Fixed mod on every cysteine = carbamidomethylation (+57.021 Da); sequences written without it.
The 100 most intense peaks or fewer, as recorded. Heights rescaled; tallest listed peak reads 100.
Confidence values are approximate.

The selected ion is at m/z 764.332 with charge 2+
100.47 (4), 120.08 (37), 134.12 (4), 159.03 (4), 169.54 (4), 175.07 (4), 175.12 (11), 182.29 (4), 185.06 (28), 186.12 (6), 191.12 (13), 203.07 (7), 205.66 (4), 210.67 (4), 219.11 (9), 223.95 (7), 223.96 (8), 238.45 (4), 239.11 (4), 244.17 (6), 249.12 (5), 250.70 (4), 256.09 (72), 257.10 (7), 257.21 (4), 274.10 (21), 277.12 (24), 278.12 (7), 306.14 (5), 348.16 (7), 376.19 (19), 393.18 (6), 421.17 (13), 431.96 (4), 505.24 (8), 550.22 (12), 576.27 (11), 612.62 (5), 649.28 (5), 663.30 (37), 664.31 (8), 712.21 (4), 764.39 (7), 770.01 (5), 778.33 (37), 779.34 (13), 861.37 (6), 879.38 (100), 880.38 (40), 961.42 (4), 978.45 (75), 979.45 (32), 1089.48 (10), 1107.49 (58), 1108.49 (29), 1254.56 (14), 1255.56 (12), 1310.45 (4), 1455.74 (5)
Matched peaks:
immonium F 120.08
a2 175.07
y1 175.12
b2-H2O 185.06
internal-AF-CO 191.12
b2 203.07
internal-AF 219.11
internal-FE-CO 249.12
b3-H2O 256.09
b3-H2O iso1 257.10
b3 274.10
internal-FE 277.12
internal-FE iso1 278.12
internal-SAF 306.14
internal-AFE 348.16
y3 376.19
a4 393.18
b4 421.17
y4 505.24
b5 550.22
y5 576.27
b6 649.28
y6 663.30
y6 iso1 664.31
y7 778.33
y7 iso1 779.34
y8-H2O 861.37
y8 879.38
y8 iso1 880.38
y9-NH3 961.42
y9 978.45
y9 iso1 979.45
y10-H2O 1089.48
y10 1107.49
y10 iso1 1108.49
y11 1254.56
y11 iso1 1255.56
Putative peptide: DSAFEVTDSAESNR
ID confidence: 0.99
Chemical formula: C61H94N18O28; Intensity explained: 89%; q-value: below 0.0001; Precursor neutral mass: 1526.649 Da

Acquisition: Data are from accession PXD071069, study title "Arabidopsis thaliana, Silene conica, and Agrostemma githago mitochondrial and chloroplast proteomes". Recorded for this sample: organism: Arabidopsis thaliana; strain: Col-0; material: purified chloroplasts from rosette leaves; time: about 9 weeks after sowing; medium: potting mix, short day (10 h light); extract: PreOmics iST lysis, S-trap tryptic digest. Digestion enzyme: trypsin. These are HCD spectra acquired on Q Exactive HF.